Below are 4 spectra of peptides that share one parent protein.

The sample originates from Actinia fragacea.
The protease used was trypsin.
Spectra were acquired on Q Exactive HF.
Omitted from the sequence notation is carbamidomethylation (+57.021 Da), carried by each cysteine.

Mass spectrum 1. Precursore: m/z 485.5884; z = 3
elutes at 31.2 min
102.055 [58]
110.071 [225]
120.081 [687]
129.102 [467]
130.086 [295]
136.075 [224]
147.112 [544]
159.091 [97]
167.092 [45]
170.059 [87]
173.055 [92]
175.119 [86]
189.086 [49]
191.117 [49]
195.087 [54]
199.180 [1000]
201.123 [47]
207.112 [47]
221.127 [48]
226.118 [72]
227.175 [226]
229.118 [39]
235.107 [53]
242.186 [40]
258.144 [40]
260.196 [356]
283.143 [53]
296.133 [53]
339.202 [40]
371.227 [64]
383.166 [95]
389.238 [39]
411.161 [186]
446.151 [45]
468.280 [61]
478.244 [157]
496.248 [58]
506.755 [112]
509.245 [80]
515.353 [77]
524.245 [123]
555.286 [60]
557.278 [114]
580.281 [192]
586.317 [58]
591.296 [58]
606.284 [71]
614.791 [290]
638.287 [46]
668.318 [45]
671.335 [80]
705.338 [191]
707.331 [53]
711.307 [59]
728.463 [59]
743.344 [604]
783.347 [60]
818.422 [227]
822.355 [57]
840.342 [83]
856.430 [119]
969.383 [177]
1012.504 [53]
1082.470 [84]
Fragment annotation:
y1 +K	147.112
y2 +I	260.196
y3 +E	389.238
y5 +SD	591.296
y6 +N	705.338
y7 +I	818.422
y8²⁺ +H	478.244
y9 +G	1012.504
y9²⁺	506.755
y10²⁺ +T	557.278
y11²⁺ +D	614.791
y12²⁺ +I	671.335
b2 +LI	227.175
y1-H2O	129.102
y1-NH3	130.086
y2-H2O	242.186
y3-H2O	371.227
y11-NH3²⁺	606.284
a2	199.180
int. GH-CO	167.092
int. GH	195.087
int. ID-CO	201.123
int. ID	229.118
int. TGH	296.133
int. DTGH	411.161
int. NSDE	446.151
immonium E	102.055
immonium H	110.071
Hits:
1. LIDTGHINSDEIK, confident

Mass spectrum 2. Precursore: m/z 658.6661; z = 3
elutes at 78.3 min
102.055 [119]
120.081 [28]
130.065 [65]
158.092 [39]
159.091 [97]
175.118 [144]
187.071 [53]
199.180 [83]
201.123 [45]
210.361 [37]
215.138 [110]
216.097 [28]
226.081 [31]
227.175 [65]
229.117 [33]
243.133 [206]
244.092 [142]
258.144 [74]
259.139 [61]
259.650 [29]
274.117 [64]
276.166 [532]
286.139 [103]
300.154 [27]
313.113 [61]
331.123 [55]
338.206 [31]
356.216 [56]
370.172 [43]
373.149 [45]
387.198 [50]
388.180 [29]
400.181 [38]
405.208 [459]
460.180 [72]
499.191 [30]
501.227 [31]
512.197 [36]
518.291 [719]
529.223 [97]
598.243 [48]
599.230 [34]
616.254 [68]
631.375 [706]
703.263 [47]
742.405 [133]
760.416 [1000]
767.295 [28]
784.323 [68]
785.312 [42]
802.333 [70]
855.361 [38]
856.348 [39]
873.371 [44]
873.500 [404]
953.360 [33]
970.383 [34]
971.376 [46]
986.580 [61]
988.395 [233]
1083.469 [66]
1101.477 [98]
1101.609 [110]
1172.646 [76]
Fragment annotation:
y1 +R	175.118
y2 +T	276.166
y3 +E	405.208
y4 +I	518.291
y4²⁺	259.650
y5 +L	631.375
y6 +E	760.416
y7 +L	873.500
y8 +L	986.580
y9 +D	1101.609
y10 +A	1172.646
b3 +DGI	286.139
b4 +N	400.181
b5 +E	529.223
b6 +S	616.254
b7 +W	802.333
b8 +A	873.371
b9 +D	988.395
b10 +L	1101.477
y1-NH3	158.092
y2-NH3	259.139
y3-H2O	387.198
y3-NH3	388.180
y6-H2O	742.405
b5-NH3	512.197
b6-H2O	598.243
b6-NH3	599.230
b7-H2O	784.323
b7-NH3	785.312
b8-H2O	855.361
b8-NH3	856.348
b9-H2O	970.383
b9-NH3	971.376
b10-H2O	1083.469
a3	258.144
a5	501.227
int. AD	187.071
int. LL-CO	199.180
int. DL-CO	201.123
int. LE-CO	215.138
int. NE-CO	216.097
int. NE-H2O	226.081
int. LL	227.175
int. DL	229.117
int. LE	243.133
int. NE	244.092
int. SW	274.117
int. ADL	300.154
int. NES-H2O	313.113
int. NES	331.123
int. LLE-H2O	338.206
int. LLE	356.216
int. WAD	373.149
int. SWAD	460.180
immonium E	102.055
immonium W	159.091
Hits:
1. DGINESWADLLELIETR, confident

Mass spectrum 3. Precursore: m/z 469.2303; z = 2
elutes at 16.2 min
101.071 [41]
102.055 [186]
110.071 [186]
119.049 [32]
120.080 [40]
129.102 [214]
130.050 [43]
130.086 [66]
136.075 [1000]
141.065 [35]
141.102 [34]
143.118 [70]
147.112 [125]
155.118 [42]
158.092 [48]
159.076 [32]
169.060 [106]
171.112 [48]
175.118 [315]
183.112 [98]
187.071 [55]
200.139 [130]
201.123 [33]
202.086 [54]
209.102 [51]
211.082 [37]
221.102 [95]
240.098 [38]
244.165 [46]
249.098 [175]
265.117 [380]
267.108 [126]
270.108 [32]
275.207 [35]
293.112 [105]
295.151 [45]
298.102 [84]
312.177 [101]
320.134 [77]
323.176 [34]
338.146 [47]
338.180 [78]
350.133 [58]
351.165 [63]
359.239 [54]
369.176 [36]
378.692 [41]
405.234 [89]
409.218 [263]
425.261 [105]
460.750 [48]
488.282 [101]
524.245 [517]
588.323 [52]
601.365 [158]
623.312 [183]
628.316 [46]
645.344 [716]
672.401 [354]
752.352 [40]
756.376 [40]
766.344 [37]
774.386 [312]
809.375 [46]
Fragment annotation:
y1 +R	175.118
y2 +H	312.177
y3 +L	425.261
y4 +Y	588.323
y5 +G	645.344
y5²⁺	323.176
y6 +E	774.386
b2 +YE	293.112
b3 +G	350.133
y1-NH3	158.092
y2-NH3	295.151
y5-NH3	628.316
y6-H2O	756.376
y6-H2O²⁺	378.692
a2	265.117
immonium E	102.055
immonium H	110.071
immonium Y	136.075
Hits:
1. YEGYLHR, confident
Likely co-fragmented peptide: EGEVDAYR (2+), giving b2 187.071, y2 338.180, y3 409.218, y4 524.245, y5 623.312, y6 752.352, y7 809.375

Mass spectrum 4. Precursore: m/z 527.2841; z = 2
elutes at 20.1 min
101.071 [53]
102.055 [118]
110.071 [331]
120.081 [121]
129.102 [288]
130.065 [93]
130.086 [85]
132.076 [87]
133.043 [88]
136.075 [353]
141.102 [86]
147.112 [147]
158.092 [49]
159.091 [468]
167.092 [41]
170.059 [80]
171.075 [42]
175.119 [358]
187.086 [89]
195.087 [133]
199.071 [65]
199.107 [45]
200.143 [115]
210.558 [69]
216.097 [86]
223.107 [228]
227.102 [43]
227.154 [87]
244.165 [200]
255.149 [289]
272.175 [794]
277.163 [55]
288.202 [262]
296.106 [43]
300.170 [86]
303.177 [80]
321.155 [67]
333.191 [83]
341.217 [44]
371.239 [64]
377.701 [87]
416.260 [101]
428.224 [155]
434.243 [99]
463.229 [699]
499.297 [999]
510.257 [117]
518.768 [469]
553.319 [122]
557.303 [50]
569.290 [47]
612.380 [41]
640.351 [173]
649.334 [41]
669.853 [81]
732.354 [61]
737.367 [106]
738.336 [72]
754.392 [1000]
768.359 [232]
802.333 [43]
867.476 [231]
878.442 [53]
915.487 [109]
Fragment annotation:
y1 +R	175.119
y2 +Q	303.177
y3 +L	416.260
y4 +H	553.319
y4²⁺	277.163
y5 +S	640.351
y6 +N	754.392
y6²⁺	377.701
y7 +I	867.476
y7²⁺	434.243
b2 +WI	300.170
y1-NH3	158.092
y6-NH3	737.367
a2	272.175
p-NH3²⁺	518.768
immonium Q	101.071
immonium H	110.071
immonium W	159.091
Hits:
1. WINSHLQR, confident

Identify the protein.
Spectrin beta chain (LOC116290061, A0A6P8HCV3, Actinia tenebrosa).